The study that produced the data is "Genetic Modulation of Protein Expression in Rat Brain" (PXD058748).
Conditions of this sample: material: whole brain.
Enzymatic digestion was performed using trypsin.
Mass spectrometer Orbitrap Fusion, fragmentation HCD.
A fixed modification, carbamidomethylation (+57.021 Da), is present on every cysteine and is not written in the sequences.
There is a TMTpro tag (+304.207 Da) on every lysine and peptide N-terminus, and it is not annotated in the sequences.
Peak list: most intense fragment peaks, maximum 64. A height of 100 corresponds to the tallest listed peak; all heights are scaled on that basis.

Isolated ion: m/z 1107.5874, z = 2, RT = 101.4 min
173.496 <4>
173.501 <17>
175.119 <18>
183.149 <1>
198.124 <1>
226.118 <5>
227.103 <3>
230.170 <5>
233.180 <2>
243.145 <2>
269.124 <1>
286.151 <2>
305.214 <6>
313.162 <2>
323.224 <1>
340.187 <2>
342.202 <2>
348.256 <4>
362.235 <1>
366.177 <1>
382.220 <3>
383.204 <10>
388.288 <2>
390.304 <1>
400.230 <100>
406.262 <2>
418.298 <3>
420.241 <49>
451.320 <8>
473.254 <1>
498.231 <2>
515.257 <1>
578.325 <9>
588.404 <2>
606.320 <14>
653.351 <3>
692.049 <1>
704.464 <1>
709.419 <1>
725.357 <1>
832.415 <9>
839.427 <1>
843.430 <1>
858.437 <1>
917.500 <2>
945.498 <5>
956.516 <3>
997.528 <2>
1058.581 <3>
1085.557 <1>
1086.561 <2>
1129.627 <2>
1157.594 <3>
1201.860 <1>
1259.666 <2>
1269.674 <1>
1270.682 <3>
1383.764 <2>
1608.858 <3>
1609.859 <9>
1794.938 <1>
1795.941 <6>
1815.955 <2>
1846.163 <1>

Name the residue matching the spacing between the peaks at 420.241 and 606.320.
Peak-to-peak difference 186.079; matches tryptophan (W), residue mass 186.079.

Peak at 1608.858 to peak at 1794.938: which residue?
It works out to 186.080, which fits tryptophan (W) (residue mass 186.079).

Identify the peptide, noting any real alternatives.
DWPEILAELTNLDPQR
Match confidence: very high, 99%

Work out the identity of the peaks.
y1: 175.119
PQ-CO internal: 198.124
PQ internal: 226.118
PE internal: 227.103
y2-NH3: 286.151
cleaved tag: 305.214
PEI internal: 340.187
y3-H2O: 382.220
y3-NH3: 383.204
y3: 400.230
b1: 420.241
y4-NH3: 498.231
y4: 515.257
a2: 578.325
b2: 606.320
PEILAE internal: 653.351
y6-NH3: 725.357
b4: 832.415
y7: 843.430
a5: 917.500
b5: 945.498
y8: 956.516
b6: 1058.581
y9: 1085.557
y9 13C: 1086.561
b7: 1129.627
y11: 1269.674
y14: 1608.858
y15: 1794.938

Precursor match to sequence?
The m/z should be 1107.5899 in theory, so the error is -2.3 ppm.

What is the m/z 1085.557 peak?
The annotation at m/z 1085.557 is y9, which stands for the last 9 residues (ELTNLDPQR), charge 1+.